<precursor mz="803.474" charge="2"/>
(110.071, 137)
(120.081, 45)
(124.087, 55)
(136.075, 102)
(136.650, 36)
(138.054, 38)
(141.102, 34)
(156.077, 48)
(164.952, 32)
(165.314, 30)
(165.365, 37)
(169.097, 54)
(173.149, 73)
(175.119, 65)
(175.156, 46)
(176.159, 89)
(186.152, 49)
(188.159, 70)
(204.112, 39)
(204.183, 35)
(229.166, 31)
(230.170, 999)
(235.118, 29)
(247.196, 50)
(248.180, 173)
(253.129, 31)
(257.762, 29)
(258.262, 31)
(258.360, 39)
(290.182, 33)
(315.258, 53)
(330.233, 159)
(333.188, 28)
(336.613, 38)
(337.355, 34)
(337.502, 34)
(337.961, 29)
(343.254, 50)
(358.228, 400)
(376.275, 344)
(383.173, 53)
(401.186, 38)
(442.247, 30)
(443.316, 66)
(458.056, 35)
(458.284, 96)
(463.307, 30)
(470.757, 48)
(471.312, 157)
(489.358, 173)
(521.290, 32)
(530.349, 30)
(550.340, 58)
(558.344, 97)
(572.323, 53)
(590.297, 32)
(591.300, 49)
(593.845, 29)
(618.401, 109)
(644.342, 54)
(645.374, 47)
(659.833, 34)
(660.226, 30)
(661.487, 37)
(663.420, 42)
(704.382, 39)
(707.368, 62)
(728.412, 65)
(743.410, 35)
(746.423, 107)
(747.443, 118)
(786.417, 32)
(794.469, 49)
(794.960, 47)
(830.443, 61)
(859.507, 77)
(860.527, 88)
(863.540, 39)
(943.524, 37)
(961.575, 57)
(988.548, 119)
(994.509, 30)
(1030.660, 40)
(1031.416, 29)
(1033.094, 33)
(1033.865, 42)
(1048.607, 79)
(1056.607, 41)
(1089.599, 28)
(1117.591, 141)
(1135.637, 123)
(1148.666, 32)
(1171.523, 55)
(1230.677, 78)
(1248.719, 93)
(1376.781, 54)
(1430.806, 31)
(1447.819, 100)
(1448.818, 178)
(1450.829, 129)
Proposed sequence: [TMT6plex]-QLSSTIEELK[TMT6plex]
Match confidence: near certain, 99%
Calculated monoisotopic mass: 1604.9391 Da
Explained intensity: 51%
Taxon: Mus musculus
Order not fixed by the main ion series: none
Fragment ions:
tag ion	230.170
a1	330.233
b1	358.228
y1	376.275
a2	443.316
b2	471.312
y2	489.358
a3	530.349
b3	558.344
y3	618.401
b4	645.374
b5-H2O	728.412
b5	746.423
y4	747.443
precursor-H2O 2+	794.469
precursor-NH3 2+	794.960
b6	859.507
y5	860.527
y6	961.575
b7	988.548
y7	1048.607
a8	1089.599
b8	1117.591
y8	1135.637
b9	1230.677
y9	1248.719

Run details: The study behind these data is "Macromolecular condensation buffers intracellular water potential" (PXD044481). Sample origin: Mus musculus. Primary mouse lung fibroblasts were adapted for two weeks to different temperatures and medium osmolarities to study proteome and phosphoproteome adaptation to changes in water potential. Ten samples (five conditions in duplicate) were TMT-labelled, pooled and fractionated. The sample: material: primary lung fibroblasts; tmt channels: control, hypoosmotic, hyperosmotic, low temperature, high temperature (duplicates) mixed in one run. The digestion used trypsin. The mass spectrometer used was Q Exactive, with HCD as the fragmentation method.